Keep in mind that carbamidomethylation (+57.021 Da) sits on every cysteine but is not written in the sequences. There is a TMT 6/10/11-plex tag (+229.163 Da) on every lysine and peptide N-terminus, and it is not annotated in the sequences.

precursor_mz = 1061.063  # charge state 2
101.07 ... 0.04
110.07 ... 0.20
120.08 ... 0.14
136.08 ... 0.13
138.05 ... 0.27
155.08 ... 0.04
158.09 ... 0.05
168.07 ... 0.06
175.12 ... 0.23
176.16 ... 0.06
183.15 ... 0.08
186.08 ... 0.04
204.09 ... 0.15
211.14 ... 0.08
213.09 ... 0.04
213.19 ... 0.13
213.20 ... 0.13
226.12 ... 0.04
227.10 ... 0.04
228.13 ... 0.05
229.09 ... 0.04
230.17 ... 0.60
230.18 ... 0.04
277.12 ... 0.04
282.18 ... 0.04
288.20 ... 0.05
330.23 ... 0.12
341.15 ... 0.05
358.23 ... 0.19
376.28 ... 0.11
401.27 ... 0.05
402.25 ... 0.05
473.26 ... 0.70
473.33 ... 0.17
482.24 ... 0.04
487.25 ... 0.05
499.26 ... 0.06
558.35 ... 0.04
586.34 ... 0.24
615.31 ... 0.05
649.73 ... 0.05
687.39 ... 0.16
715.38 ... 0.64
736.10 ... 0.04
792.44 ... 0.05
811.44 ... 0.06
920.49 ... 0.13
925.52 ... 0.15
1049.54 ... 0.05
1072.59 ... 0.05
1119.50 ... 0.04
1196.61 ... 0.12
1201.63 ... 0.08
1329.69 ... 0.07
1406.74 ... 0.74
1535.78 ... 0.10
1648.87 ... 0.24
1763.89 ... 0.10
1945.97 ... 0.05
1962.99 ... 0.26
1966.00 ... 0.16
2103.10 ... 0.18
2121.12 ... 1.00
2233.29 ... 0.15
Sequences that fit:
* QN[+0.9840]LEPLFEQYINNLR | firm, 99%
Mods: deamidation on N2 | Formula: C93[13C]4H150N23[15N]O29 | Share of listed intensity explained: 72% | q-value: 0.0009 | Measured neutral mass: 2120.111 Da | Order not shown by the fragments: P5-L6, Y10-N12
Matched peaks:
- prec, 2121.12
- y11, 1406.74
- b2, 473.26
- b4, 715.38
- tag ion, 230.17
- b3, 586.34
- y13, 1648.87
- y1, 175.12
- b1, 358.23
- a4, 687.39
- b6, 925.52
- F immonium, 120.08
- Y immonium, 136.08
- y7, 920.49
- y9, 1196.61
- a1, 330.23
- y12, 1535.78
- y14, 1763.89
- b8, 1201.63
- internal-PL-CO, 183.15
- internal-PL, 211.14
- b9, 1329.69
- y4-NH3, 499.26
- y8, 1049.54
- internal-IN, 228.13
- internal-EPLF, 487.25
- y6, 792.44
- y2, 288.20
- b7, 1072.59
- internal-PLFEQ, 615.31
- y1-NH3, 158.09
- y3, 402.25
- internal-EP, 227.10
- a3, 558.35
- internal-NN, 229.09
- Q immonium, 101.07
- internal-FE, 277.12

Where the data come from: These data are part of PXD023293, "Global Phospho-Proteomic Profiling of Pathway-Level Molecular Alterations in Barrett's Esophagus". This sample is of Homo sapiens origin. Experimental condition: material: esophageal biopsy; multiplexed: Barrett's esophagus, paired adjacent normal and non-Barrett's control biopsies. The digest was prepared with trypsin. The peptides were measured on Q Exactive HF-X. Fragments with a clear isotope pattern were recalculated as singly charged ions.